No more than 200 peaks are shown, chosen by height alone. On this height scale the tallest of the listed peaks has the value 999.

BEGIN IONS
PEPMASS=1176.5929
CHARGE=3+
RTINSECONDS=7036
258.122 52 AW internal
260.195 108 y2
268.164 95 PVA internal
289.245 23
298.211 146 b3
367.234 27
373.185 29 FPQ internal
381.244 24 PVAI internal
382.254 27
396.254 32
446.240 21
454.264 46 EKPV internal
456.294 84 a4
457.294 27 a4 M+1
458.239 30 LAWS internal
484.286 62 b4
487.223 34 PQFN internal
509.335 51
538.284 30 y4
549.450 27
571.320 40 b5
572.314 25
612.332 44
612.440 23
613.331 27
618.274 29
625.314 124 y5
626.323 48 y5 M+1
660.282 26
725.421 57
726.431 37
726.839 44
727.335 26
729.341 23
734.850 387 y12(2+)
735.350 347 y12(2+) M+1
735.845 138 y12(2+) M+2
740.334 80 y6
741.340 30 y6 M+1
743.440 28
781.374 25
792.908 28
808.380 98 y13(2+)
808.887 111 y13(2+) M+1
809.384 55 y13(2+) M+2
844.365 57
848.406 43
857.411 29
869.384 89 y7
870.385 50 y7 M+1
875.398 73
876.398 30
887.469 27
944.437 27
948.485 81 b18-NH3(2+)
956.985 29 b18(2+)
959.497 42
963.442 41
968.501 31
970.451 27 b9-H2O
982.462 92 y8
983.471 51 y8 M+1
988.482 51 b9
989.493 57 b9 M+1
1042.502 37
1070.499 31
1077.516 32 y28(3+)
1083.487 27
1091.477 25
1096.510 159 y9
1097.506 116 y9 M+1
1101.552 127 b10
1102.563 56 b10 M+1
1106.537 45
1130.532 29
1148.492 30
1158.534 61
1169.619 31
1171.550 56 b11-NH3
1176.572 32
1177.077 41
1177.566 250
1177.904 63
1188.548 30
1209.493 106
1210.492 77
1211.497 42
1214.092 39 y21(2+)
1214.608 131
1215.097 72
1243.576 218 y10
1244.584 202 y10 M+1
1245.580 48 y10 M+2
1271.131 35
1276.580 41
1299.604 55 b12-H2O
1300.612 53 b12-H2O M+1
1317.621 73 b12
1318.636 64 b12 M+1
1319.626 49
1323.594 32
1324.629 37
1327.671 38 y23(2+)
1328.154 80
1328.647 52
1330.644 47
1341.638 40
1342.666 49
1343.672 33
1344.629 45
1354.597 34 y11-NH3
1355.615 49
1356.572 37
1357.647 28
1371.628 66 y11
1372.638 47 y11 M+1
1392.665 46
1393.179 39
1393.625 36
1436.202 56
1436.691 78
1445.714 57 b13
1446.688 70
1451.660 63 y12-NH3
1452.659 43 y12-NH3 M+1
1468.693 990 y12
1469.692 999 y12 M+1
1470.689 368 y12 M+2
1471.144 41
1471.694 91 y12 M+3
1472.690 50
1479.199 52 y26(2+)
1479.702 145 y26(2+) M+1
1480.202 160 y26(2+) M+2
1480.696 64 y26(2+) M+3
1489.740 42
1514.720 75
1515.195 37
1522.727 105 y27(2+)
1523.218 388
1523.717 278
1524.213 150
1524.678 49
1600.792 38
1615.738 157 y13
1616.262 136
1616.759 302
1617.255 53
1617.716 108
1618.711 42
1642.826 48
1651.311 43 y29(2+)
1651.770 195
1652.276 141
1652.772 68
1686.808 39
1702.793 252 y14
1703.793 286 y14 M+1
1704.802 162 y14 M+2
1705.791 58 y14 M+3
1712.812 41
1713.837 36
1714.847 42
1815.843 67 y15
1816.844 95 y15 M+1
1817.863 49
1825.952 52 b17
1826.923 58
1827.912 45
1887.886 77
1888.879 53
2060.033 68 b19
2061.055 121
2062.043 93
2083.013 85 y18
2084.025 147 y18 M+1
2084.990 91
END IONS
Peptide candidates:
- LLAWSSSENLSEKPVAISFPQFNLEDSYDLK (prob. 0.99)
Calculated mass: 3526.7508 Da | Error: +1.7 ppm | Explained intensity: 59% | Bond coverage: 22 of 30 | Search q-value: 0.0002

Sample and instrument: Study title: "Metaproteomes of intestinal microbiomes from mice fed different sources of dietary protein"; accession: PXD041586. The enzyme used for digestion was trypsin. Measured on Q Exactive HF (HCD).